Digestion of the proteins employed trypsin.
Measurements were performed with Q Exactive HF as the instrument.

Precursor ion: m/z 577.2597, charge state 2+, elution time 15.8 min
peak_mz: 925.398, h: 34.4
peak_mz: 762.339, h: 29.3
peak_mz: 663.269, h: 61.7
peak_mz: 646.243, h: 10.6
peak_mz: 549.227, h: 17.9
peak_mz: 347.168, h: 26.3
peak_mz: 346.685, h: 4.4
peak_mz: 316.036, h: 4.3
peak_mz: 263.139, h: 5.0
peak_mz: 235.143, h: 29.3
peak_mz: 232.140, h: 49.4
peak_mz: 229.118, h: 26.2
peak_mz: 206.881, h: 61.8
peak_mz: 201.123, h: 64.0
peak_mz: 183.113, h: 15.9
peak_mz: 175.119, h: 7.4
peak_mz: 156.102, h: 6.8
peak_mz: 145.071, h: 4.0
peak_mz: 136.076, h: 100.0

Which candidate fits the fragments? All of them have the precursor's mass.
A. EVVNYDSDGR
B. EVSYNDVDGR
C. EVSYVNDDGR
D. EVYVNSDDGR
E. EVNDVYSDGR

(D)

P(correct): 0.99
Fragment matches: immonium Y = 136.076, y1 = 175.119, a2 = 201.123, b2 = 229.118, y2 = 232.140, internal VY-CO = 235.143, internal VY = 263.139, y3 = 347.168, y5 = 549.227, y6-NH3 = 646.243, y6 = 663.269, y7 = 762.339, y8 = 925.398